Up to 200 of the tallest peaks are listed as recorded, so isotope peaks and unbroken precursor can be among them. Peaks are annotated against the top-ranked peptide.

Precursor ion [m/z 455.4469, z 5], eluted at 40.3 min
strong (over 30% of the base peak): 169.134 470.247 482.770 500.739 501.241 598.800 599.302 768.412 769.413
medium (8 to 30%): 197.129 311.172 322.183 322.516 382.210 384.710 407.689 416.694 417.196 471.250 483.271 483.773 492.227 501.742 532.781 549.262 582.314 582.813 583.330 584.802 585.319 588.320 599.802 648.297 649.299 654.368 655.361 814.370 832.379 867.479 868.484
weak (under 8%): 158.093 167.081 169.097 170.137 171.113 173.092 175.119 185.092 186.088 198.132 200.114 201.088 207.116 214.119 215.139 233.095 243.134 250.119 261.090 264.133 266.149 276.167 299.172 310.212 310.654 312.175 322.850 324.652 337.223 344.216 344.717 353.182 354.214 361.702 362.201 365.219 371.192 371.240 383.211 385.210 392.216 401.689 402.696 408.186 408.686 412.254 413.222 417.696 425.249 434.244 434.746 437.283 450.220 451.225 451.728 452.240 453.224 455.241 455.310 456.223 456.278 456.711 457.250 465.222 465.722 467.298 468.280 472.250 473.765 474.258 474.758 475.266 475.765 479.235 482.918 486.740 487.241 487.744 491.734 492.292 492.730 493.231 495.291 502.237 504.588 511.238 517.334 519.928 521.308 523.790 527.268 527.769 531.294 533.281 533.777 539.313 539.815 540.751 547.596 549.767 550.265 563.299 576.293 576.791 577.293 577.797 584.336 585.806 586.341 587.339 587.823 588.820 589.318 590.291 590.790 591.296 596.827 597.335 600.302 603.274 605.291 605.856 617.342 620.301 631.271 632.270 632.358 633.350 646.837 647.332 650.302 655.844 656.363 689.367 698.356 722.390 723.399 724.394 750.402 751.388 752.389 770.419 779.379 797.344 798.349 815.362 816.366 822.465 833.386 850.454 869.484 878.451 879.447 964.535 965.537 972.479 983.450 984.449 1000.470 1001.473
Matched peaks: y1 at 175.12, y2 at 276.17, y3 at 413.22, y3 2+ at 207.12, y4 at 470.25, y5 at 583.33, y6 at 654.37, y7 at 768.41, y7 2+ at 384.71, y8 at 867.48, y8 2+ at 434.24, y9 at 964.54, y9 2+ at 482.77, y9 3+ at 322.18, y10 2+ at 539.31, y12 3+ at 425.25, y18 3+ at 617.34, b1 at 200.11, b4 at 511.24, b5 at 648.30, b5 2+ at 324.65, b7 at 832.38, b7 2+ at 416.69, b8 2+ at 465.22, b9 at 1000.47, b9 2+ at 500.74, b10 2+ at 549.26, b11 2+ at 598.80, y1-NH3 at 158.09, y4-H2O at 452.24, y4-NH3 at 453.22, y7-H2O at 750.40, y7-NH3 at 751.39, y8-NH3 at 850.45, y9-H2O 2+ at 473.77, y9-NH3 2+ at 474.26, b5-NH3 at 631.27, b7-H2O at 814.37, b7-NH3 at 815.36, b7-H2O 2+ at 407.69, b9-NH3 at 983.45, b9-H2O 2+ at 491.73, b9-NH3 2+ at 492.23, b10-NH3 2+ at 540.75, b11-NH3 2+ at 590.29, a5 at 620.30, a9 at 972.48, internal PS-H2O at 167.08, internal PA at 169.10, internal PV-CO at 169.13, internal LG at 171.11, internal PS at 185.09, internal NA at 186.09, internal PV at 197.13, internal VN at 214.12, internal PAP at 266.15, internal NAL at 299.17, internal PVL at 310.21, internal PVN at 311.17, internal PSPA at 353.18, internal PAPV at 365.22, internal PVNA at 382.21, internal PVNAL at 495.29, internal PV-CO iso1 at 170.14, internal PV iso1 at 198.13, internal PVN iso1 at 312.18, y9 3+ iso1 at 322.52, y9 3+ iso2 at 322.85, internal PVNA iso1 at 383.21, y7 2+ iso1 at 385.21, b7-H2O 2+ iso1 at 408.19, b7-H2O 2+ iso2 at 408.69, b7 2+ iso1 at 417.20, b7 2+ iso2 at 417.70, y8 2+ iso1 at 434.75, b8 2+ iso1 at 465.72, y4 iso1 at 471.25, y4 iso2 at 472.25, y9-NH3 2+ iso1 at 474.76, y9 2+ iso1 at 483.27, y9 2+ iso2 at 483.77, b9-NH3 2+ iso1 at 492.73, b9-NH3 2+ iso2 at 493.23, b9 2+ iso1 at 501.24, b9 2+ iso2 at 501.74, y10 2+ iso1 at 539.82, b10 2+ iso1 at 549.77, b10 2+ iso2 at 550.27, y5 iso1 at 584.34, b11-NH3 2+ iso1 at 590.79, b11-NH3 2+ iso2 at 591.30, b11 2+ iso1 at 599.30, b11 2+ iso2 at 599.80, b11 2+ iso3 at 600.30, b5-NH3 iso1 at 632.27, b5 iso1 at 649.30, b5 iso2 at 650.30, y7-NH3 iso1 at 752.39, y7 iso1 at 769.41, y7 iso2 at 770.42, b7-NH3 iso1 at 816.37, b7 iso1 at 833.39, y8 iso1 at 868.48, y8 iso2 at 869.48, y9 iso1 at 965.54, b9-NH3 iso1 at 984.45, b9 iso1 at 1001.47
Proposed sequence: [Carbamyl]-RHSSHPSPAPVLPVNALGHTR
Conf.: 99%
Molecular formula: C98H157N35O28; Monoisotopic mass: 2272.1937 Da; Precursor mass error: +1.9 ppm; Intensity explained: 76%; Backbone bonds with an ion: 18 of 20; Protein's organism: Homo sapiens; Neutral mass: 2272.198 Da; Residues whose order the peaks leave open: H2-S3, P6-S7

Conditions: Derived from Homo sapiens. The sample was digested using trypsin. Ions fragmented via HCD.